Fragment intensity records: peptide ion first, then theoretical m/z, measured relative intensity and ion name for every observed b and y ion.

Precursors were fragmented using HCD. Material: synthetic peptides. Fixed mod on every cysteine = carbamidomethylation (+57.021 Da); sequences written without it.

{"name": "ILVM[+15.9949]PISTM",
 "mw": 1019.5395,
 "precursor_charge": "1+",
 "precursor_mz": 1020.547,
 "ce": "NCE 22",
 "msms": [[227.175, 1, "b2+"], [326.244, 4, "b3+"], [338.138, 2, "y3+"], [473.279, 31, "b4+"], [548.275, 100, "y5+"], [570.332, 5, "b5+"], [683.416, 51, "b6+"], [695.310, 33, "y6+"], [770.448, 23, "b7+"], [794.379, 14, "y7+"], [871.496, 26, "b8+"], [907.463, 2, "y8+"]]}

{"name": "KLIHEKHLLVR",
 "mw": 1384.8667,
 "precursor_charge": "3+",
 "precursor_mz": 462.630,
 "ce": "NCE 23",
 "msms": [[175.119, 14, "y1+"], [242.186, 5, "b2+"], [319.211, 55, "y5++"], [375.237, 21, "b6++"], [383.258, 22, "y6++"], [387.271, 13, "y3+"], [443.767, 18, "b7++"], [447.780, 14, "y7++"], [500.355, 25, "y4+"], [516.309, 44, "y8++"], [572.851, 96, "y9++"], [621.372, 20, "b5+"], [629.393, 100, "y10++"], [637.414, 15, "y5+"], [749.467, 27, "b6+"]]}

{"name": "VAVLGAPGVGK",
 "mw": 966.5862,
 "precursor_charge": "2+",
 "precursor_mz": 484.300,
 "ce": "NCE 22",
 "msms": [[147.113, 1, "y1+"], [171.113, 36, "b2+"], [204.134, 3, "y2+"], [270.181, 54, "b3+"], [303.203, 1, "y3+"], [349.713, 3, "y8++"], [383.265, 19, "b4+"], [399.248, 35, "y9++"], [434.766, 2, "y10++"], [440.287, 3, "b5+"], [457.277, 14, "y5+"], [511.324, 4, "b6+"], [528.314, 8, "y6+"], [585.336, 100, "y7+"], [665.398, 1, "b8+"], [698.420, 64, "y8+"], [764.466, 2, "b9+"], [797.488, 31, "y9+"], [868.525, 8, "y10+"]]}

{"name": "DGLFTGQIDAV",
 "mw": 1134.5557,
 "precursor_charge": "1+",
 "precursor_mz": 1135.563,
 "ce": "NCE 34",
 "msms": [[118.086, 1, "y1+"], [173.056, 3, "b2+"], [189.123, 5, "y2+"], [286.140, 100, "b3+"], [304.150, 4, "y3+"], [417.234, 5, "y4+"], [433.208, 30, "b4+"], [534.256, 29, "b5+"], [591.277, 14, "b6+"], [602.314, 3, "y6+"], [703.362, 4, "y7+"], [719.336, 25, "b7+"], [832.420, 10, "b8+"], [850.430, 1, "y8+"], [947.447, 2, "b9+"], [1018.484, 1, "b10+"]]}

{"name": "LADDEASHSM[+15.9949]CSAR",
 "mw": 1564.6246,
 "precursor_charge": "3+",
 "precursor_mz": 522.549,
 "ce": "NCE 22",
 "msms": [[185.128, 24, "b2+"], [300.155, 4, "b3+"], [415.182, 2, "b4+"], [432.676, 1, "y7++"], [476.192, 2, "y8++"], [493.219, 1, "y4+"], [511.711, 6, "y9++"], [544.225, 1, "b5+"], [576.232, 5, "y10++"], [633.746, 10, "y11++"], [691.259, 100, "y12++"], [726.778, 39, "y13++"], [727.286, 27, "y6+"]]}

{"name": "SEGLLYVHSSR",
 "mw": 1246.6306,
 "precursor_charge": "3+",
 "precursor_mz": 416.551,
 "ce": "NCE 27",
 "msms": [[175.119, 6, "y1+"], [217.082, 64, "b2+"], [243.625, 30, "y4++"], [262.151, 7, "y2+"], [274.103, 16, "b3+"], [293.159, 20, "y5++"], [349.183, 35, "y3+"], [374.690, 61, "y6++"], [387.187, 2, "b4+"], [431.233, 82, "y7++"], [486.242, 100, "y4+"], [487.775, 14, "y8++"], [500.271, 1, "b5+"], [516.285, 90, "y9++"], [580.807, 6, "y10++"], [585.310, 84, "y5+"], [748.374, 94, "y6+"], [861.458, 31, "y7+"]]}

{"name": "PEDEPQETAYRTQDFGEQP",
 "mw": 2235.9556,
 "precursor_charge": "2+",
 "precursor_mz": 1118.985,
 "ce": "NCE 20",
 "msms": [[227.103, 7, "b2+"], [244.129, 4, "y2+"], [342.130, 3, "b3+"], [373.172, 2, "y3+"], [430.193, 3, "y4+"], [471.172, 13, "b4+"], [577.262, 9, "y5+"], [696.284, 2, "b6+"], [820.347, 2, "y7+"], [825.326, 5, "b7+"], [830.858, 2, "b14++"], [883.903, 6, "y15++"], [904.392, 4, "b15++"], [921.395, 2, "y8+"], [926.374, 3, "b8+"], [948.424, 8, "y16++"], [997.411, 18, "b9+"], [997.424, 18, "b17++"], [1005.937, 7, "y17++"], [1061.453, 100, "b18++"], [1070.459, 3, "y18++"], [1077.496, 5, "y9+"], [1240.559, 3, "y10+"], [1311.596, 3, "y11+"], [1316.575, 4, "b11+"], [1412.644, 4, "y12+"], [1545.682, 2, "b13+"], [1660.708, 8, "b14+"], [1766.798, 7, "y15+"], [1807.777, 4, "b15+"], [1993.841, 5, "b17+"]]}